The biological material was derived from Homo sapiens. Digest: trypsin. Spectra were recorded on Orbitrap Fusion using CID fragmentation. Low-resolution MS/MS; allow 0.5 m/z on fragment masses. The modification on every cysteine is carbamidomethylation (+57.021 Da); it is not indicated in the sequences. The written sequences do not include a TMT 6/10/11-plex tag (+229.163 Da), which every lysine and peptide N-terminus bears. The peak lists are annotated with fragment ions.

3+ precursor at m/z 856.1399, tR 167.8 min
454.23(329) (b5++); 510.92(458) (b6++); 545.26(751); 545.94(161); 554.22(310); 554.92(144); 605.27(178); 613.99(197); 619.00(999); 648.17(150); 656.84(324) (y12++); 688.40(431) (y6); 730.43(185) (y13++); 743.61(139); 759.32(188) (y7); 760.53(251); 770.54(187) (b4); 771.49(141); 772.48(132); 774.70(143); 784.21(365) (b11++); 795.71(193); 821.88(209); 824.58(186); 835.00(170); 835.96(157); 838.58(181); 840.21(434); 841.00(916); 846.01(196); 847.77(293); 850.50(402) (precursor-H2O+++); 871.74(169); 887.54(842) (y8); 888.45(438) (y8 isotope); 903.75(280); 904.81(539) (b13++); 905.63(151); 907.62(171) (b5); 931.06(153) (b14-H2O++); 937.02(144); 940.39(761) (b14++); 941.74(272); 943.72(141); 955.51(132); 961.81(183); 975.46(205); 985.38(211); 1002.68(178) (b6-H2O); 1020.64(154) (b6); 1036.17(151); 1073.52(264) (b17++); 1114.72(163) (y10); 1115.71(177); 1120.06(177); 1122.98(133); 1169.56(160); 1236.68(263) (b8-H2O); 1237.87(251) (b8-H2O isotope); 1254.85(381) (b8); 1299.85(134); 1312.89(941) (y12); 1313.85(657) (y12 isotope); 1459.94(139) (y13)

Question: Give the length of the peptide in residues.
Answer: The peptide is 20 residues long.

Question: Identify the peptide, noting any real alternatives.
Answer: ITYYHLSFPTNIQAPAVVFR (0.99)

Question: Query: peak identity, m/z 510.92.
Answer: At m/z 510.92 the ion is b6++, which denotes the first 6 residues (ITYYHL), charge 2+.

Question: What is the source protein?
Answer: Isoform C of Fibulin-1 (FBLN1, P23142-4), residues 586 to 605.

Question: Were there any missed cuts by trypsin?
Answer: No missed sites.

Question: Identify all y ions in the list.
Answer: y6, y7, y8, y10, y12 and y13.